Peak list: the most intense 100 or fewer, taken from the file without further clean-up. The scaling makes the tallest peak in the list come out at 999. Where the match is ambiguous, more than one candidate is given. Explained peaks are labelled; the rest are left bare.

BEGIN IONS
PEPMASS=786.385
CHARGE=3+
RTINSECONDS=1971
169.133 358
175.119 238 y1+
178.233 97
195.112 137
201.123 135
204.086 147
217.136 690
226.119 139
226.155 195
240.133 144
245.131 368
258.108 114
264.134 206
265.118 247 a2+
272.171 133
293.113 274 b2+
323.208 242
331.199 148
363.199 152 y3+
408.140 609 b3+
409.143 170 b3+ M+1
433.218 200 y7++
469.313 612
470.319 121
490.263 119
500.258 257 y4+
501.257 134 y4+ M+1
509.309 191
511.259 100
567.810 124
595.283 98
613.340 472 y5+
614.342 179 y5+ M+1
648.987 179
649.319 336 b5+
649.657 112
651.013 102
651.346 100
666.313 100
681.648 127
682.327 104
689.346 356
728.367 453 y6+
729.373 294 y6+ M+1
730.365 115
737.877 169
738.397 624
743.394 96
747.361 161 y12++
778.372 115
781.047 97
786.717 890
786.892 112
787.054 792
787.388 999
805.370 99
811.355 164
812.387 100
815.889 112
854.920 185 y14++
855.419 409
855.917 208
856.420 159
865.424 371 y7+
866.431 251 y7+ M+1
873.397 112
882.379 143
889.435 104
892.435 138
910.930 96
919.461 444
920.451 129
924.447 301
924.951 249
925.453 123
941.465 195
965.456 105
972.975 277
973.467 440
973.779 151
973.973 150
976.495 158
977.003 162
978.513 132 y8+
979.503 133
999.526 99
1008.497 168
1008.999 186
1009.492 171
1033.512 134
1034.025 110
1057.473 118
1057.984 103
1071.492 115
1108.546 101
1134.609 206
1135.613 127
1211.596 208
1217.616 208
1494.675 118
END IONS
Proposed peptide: YEDIKSKEEQELHDIHSTR - secure, 99%
Formula: C100H157N29O37; Monoisotopic mass: 2356.1295 Da; Intensity explained: 23%; Backbone bonds with an ion: 11 of 18; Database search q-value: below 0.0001; Order not fixed by the main ion series: Y1-E2, I4-K5, S6-K7, E8-E11, S17-T18

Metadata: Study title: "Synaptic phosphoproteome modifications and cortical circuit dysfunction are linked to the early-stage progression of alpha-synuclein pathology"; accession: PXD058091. Source organism: Mus musculus. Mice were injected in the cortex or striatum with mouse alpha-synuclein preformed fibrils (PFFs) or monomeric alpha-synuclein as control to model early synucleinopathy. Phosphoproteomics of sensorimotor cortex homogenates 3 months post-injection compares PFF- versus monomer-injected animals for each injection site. Sample conditions: strain: C57; material: sensorimotor cortex homogenate; treatment: alpha-synuclein preformed fibrils; time: 3 months post-injection; extract: phosphopeptide enrichment (PolyMAC). The peptides come from proteins digested with trypsin. Instrument: Orbitrap Fusion Lumos, HCD.